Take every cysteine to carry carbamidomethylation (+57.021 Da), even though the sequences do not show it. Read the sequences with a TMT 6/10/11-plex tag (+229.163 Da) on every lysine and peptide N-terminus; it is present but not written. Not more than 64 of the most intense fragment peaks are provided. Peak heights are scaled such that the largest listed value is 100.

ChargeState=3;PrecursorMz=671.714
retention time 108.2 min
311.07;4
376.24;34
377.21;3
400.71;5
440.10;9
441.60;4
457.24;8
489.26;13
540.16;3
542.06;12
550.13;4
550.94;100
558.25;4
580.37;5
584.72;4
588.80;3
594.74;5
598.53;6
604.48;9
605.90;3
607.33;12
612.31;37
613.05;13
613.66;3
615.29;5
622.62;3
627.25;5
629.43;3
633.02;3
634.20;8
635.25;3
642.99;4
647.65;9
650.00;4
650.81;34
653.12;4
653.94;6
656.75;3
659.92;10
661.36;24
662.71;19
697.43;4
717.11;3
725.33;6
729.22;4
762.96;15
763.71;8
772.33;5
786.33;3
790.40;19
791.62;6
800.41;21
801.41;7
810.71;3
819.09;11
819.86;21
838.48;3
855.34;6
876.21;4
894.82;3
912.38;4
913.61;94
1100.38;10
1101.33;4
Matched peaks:
* 376.24 = y1 +K
* 489.26 = y2 +L
* 604.48 = y3 +D
* 661.36 = y4 +G
* 790.40 = y5 +E
* 550.94 = y8^2 +PNV
* 607.33 = y9^2 +L
* 642.99 = y10^2 +A
* 800.41 = b6
* 913.61 = b7 +L
* 457.24 = b7^2
* 612.31 = b10^2 +PNV
* 762.96 = b13^2 +EGD
* 819.86 = b14^2 +L
* 377.21 = y1 M+1
* 801.41 = b6 M+1
Peptide call: GDVDLALPNVEGDLK (prob. 99%)
Theoretical neutral mass: 2012.1196 Da; Share of listed intensity explained: 59%; Cleavages seen: 8 of 14

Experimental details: In terms of species, the sample is from Mus musculus. Sample details: material: jejunal tissue. Proteins were subjected to digestion with trypsin. The spectra come from Orbitrap Fusion Lumos, and fragmentation was by CID. Fragment masses are of low resolution, good to about 0.5 m/z.